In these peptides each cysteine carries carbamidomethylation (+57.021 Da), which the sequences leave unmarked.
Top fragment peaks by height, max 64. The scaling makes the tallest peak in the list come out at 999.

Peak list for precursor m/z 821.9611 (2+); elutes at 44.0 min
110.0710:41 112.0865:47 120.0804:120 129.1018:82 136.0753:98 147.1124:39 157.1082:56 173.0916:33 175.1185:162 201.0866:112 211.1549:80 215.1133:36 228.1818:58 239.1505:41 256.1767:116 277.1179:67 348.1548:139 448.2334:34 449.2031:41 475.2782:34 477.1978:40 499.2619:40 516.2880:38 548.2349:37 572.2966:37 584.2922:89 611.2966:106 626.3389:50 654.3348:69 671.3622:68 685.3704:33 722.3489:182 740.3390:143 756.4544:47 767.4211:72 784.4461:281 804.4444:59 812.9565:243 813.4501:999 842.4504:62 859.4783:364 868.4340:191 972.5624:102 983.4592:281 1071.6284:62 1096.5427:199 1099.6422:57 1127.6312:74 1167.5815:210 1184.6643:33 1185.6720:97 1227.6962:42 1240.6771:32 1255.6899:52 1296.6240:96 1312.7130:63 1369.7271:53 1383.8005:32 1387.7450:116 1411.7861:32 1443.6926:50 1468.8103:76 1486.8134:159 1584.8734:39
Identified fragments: 175.12 = y(1), 516.29 = y(6), 859.48 = y(9), 972.56 = y(10), 1071.63 = y(11), 1185.67 = y(12), 1387.75 = y(13), 1486.81 = y(14), 256.18 = b(2), 572.30 = b(4), 671.36 = b(5), 784.45 = b(6), 1127.63 = b(9), 1184.66 = b(10), 1255.69 = b(11), 1312.71 = b(12), 1411.79 = b(13), 1468.81 = b(14), 157.11 = y(1)-H2O, 215.11 = y(2)-NH3, 499.26 = y(6)-NH3, 842.45 = y(9)-NH3, 239.15 = b(2)-NH3, 654.33 = b(5)-NH3, 767.42 = b(6)-NH3, 228.18 = a(2), 756.45 = a(6), 1099.64 = a(9), 1227.70 = a(11), 812.96 = parent-H2O(2+), 813.45 = parent-NH3(2+), 112.09 = imm R-NH3, 120.08 = imm F
ID: RVW[+15.9949]NVIPFVGAGVGR [90%]
Mods: oxidation on W3 | Share of listed intensity explained: 59% | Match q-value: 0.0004 | Measured neutral mass: 1641.908 Da

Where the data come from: The sample originates from Prevotella intermedia ATCC 25611 = DSM 20706. Sample details: strain: ATCC 25611. Enzyme: trypsin. Data acquired on Orbitrap Fusion Lumos.